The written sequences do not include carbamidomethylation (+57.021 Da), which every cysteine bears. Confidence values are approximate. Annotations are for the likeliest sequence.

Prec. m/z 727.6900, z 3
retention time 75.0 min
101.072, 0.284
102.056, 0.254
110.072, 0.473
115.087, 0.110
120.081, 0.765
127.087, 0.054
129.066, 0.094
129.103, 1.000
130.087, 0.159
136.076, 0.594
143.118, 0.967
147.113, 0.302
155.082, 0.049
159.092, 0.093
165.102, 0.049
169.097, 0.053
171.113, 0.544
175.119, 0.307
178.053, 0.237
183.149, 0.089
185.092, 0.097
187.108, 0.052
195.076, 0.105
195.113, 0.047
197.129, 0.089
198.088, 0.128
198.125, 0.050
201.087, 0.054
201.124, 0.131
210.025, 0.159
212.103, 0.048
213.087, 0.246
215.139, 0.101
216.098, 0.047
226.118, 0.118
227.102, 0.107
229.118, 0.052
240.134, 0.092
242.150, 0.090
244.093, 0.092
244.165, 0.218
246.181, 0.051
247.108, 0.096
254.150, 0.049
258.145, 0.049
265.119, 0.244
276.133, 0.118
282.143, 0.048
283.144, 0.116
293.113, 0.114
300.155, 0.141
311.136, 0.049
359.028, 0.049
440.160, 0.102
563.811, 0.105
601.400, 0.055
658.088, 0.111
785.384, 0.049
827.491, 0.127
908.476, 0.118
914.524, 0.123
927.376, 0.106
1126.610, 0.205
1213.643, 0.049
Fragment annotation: 147.113 (y1+ +K) | 246.181 (y2+ +V) | 601.400 (y5+ +LNK) | 827.491 (y7+ +PE) | 914.524 (y8+ +S) | 1126.610 (y10+ +PD) | 563.811 (y10++) | 1213.643 (y11+ +S) | 171.113 (b2+ +AV) | 300.155 (b3+ +E) | 129.103 (y1-H2O+) | 130.087 (y1-NH3+) | 282.143 (b3-H2O+) | 143.118 (a2+) | 101.072 (imm Q) | 102.056 (imm E) | 120.081 (imm F) | 136.076 (imm Y)
Top hit: AVEYFQDNSPDSPELNKVK at M+1, probability 0.90
Calculated monoisotopic mass: 2179.0433 Da
Explained intensity: 53%
Backbone bonds with an ion: 9 of 18
Protein: Exocyst complex component 7 (EXOC7, Q9UPT5)
Position in protein: 122-140
Species: Homo sapiens

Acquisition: Sample origin: Homo sapiens. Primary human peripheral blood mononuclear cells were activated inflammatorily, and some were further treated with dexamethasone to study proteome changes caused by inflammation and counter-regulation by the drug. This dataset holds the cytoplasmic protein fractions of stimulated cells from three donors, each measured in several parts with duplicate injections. Experimental condition: material: peripheral blood mononuclear cells; treatment: inflammatory stimulation; extract: cytoplasmic protein fraction; method: Q Exactive, shotgun LC-MS/MS. Protease: trypsin. Fragmented by HCD.